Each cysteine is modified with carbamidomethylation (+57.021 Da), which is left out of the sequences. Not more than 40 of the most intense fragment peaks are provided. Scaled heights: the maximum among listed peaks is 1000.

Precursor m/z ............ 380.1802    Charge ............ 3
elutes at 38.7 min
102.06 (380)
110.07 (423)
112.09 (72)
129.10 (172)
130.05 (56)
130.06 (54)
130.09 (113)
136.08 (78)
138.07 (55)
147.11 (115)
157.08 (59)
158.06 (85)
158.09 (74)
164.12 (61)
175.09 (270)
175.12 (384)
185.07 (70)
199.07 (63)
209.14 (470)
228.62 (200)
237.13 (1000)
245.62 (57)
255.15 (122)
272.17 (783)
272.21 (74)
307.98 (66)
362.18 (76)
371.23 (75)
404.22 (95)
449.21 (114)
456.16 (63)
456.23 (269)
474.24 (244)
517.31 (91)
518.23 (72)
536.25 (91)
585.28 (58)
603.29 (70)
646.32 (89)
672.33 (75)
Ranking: {"HVPDSEW[Oxidation]PR": "probable, 90%"}
Formula: C50H71N15O16
Theoretical neutral mass: 1137.5203 Da
Matched intensity: 68%
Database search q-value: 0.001
Protein: Cytochrome c oxidase subunit 13, mitochondrial (COX13, P32799)
Precursor neutral mass: 1137.519 Da
Residues the ladder does not order: H1-V2, P3-D4
Fragment annotation:
102.06: imm E
110.07: imm H
112.09: imm R-NH3
158.09: y(1)-NH3
175.12: y(1)
209.14: a(2)
237.13: b(2)
255.15: y(2)-NH3
272.17: y(2)
449.21: b(4)
456.23: y(3)-H2O
474.24: y(3)
518.23: b(5)-H2O
536.25: b(5)
585.28: y(4)-H2O
603.29: y(4)

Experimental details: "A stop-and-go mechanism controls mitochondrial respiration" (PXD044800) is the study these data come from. The sample derives from Saccharomyces cerevisiae. Sample conditions: material: mitochondria. Proteins were cut into peptides with trypsin. The data come from Orbitrap Exploris 480.